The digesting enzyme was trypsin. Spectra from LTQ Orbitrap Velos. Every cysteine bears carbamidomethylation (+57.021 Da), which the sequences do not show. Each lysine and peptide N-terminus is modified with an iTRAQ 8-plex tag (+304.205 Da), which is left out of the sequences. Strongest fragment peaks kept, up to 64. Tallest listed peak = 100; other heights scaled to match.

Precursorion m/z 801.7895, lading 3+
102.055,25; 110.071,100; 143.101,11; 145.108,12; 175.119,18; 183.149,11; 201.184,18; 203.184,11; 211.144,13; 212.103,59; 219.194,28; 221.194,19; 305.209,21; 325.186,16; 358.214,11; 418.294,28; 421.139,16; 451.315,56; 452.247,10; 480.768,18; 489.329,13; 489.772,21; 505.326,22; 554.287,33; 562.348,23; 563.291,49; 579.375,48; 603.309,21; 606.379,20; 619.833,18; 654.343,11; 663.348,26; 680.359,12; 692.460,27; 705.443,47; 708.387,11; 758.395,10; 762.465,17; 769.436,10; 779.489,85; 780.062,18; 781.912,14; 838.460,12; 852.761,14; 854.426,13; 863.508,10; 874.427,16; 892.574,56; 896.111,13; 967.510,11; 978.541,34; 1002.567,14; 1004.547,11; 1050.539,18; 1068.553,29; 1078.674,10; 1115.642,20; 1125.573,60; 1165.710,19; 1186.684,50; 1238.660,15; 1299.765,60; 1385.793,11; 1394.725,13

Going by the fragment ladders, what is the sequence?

For precursor m/z 801.7895 and charge 3+: neutral mass 2402.347 Da.

From a start of water plus a proton (19.018), the y ions read from the C-terminal end:
y1 451.315: +432.297 = K(+304.21)
y2 579.375: +128.060 = Q
y3 692.460: +113.085 = L/I
y4 779.489: +87.029 = S
y5 892.574: +113.085 = L/I
y7 1078.674: +186.100 = possibly S + V
y8 1165.710: +87.036 = S
Delta (MH+ - last y): 1237.64 = an unread stretch

b ions: N-terminus first, starting mass one proton (1.007):
b2 505.326: +504.319 = possibly L/I + S, or T + V, after taking off the terminal +304.21
b3 606.379: +101.053 = T
b4 705.443: +99.064 = V
b5 762.465: +57.022 = G
b6 863.508: +101.043 = T
b7 978.541: +115.033 = D
b8 1125.573: +147.032 = M(+15.99)
b9 1238.660: +113.087 = L/I

From these steps alone: [504.319 Da]TVGTDM[Oxidation]LS[186.100 Da]LSLQK. Each L may be isoleucine.

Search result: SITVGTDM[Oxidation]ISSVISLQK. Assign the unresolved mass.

504.319: [iTRAQ8plex]-SI, 504.321 by calculation
186.100: SV, 186.100 by calculation
The peptide's calculated mass is 2402.355 Da.

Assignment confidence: 99%
Fragment annotation: 779.489 y4, 1125.573 b8, 892.574 y5, 451.315 y1, 579.375 y2, 705.443 b4, 978.541 b7, 692.460 y3, 562.348 y2-NH3, 505.326 b2, 305.209 tag ion, 606.379 b3, 1165.710 y8, 762.465 b5, 421.139 int(GTDM[Oxidation]), 1238.660 b9, 1394.725 b11-H2O, 1078.674 y7, 863.508 b6